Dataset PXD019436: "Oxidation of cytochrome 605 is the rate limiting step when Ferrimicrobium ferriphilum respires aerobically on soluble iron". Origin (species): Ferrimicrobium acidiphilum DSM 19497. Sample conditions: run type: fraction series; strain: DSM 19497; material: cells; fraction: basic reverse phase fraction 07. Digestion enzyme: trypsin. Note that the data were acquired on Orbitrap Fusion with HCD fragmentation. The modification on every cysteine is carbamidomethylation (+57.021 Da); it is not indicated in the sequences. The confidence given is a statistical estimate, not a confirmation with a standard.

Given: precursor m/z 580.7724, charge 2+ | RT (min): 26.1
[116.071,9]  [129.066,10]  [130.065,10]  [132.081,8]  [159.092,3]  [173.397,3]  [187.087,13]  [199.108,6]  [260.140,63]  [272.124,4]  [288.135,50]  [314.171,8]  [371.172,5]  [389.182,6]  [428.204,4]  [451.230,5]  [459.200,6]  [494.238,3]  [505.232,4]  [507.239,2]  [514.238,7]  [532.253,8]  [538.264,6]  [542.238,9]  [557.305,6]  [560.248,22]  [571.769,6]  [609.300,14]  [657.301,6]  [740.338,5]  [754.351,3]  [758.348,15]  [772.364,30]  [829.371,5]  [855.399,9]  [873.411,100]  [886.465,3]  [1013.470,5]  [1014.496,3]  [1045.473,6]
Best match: TWTYASHPTP [confident, 99%]
Mods: none
Monoisotopic mass: 1159.5298 Da
Mass error: +0.4 ppm
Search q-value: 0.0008
Protein match: Ycf48-like protein (hcf1363, A0A0D8FRF0)
Organism: Ferrimicrobium acidiphilum
Neutral mass: 1159.530 Da
Order not shown by the fragments: T1-W2, P8-T9
Annotation:
ion	m/z
y(1)	116.071
immonium W	159.092
y(2)-H2O	199.108
a(2)	260.140
b(2)	288.135
y(3)	314.171
b(3)-H2O	371.172
b(3)	389.182
y(8)-H2O++	428.204
y(4)	451.230
YASH internal	459.200
b(9)-H2O++	514.238
y(5)	538.264
prec-H2O++	571.769
y(6)	609.300
y(7)-H2O	754.351
y(7)	772.364
b(7)-H2O	829.371
y(8)-H2O	855.399
y(8)	873.411
b(9)	1045.473